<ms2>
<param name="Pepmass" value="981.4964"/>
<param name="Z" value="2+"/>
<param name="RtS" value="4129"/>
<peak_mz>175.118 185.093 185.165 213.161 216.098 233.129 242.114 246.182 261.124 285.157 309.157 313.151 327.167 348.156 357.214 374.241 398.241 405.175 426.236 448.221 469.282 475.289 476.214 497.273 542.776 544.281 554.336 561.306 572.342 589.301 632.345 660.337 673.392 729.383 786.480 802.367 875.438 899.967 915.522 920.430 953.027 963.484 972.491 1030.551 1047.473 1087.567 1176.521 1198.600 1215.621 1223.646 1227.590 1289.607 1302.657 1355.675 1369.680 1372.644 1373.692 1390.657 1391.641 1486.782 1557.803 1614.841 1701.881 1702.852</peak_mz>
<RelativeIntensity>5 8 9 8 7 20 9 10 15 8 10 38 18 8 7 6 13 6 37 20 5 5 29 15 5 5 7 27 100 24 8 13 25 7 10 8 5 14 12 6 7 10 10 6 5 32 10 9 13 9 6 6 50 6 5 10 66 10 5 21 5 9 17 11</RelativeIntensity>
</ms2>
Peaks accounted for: int. PS = 185.09 | int. SQ = 216.10 | a2+ = 233.13 | int. PSG = 242.11 | y2+ = 246.18 | b2+ = 261.12 | int. PTQ-H2O = 309.16 | int. PSGA = 313.15 | int. PTQ = 327.17 | b3+ = 348.16 | y3-NH3+ = 357.21 | y3+ = 374.24 | b4+ = 405.18 | int. PTQV = 426.24 | a5+ = 448.22 | y4+ = 475.29 | b5+ = 476.21 | int. PSGAIA = 497.27 | y10++ = 544.28 | y5-H2O+ = 554.34 | a6+ = 561.31 | y5+ = 572.34 | b6+ = 589.30 | a7+ = 632.35 | b7+ = 660.34 | y6+ = 673.39 | y7+ = 786.48 | b9+ = 875.44 | y18++ = 899.97 | y8+ = 915.52 | parent-H2O++ = 972.49 | y9+ = 1030.55 | b11+ = 1047.47 | y10+ = 1087.57 | b12+ = 1176.52 | y11-NH3+ = 1198.60 | y11+ = 1215.62 | b13+ = 1289.61 | y12+ = 1302.66 | y13-H2O+ = 1355.68 | b14-H2O+ = 1372.64 | y13+ = 1373.69 | b14+ = 1390.66 | y14+ = 1486.78 | y15+ = 1557.80 | y16+ = 1614.84 | y17+ = 1701.88
Peptide call: YPSGAIASQGN(+0.98)ELTPTQVK
Confidence in the match: 99%
Also possible: none in contention
PTMs: deamidation on N11
Elemental formula: C85H136N22O31

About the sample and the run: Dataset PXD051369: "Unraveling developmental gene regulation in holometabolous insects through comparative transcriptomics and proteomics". Sample from Bombyx mori. Sample details: material: whole animal; time: pupa, day 3 post-pupation; stage: pupa. Peptides were produced with trypsin as the protease. Peptides were fragmented with HCD and the spectra were recorded on Orbitrap Exploris 480.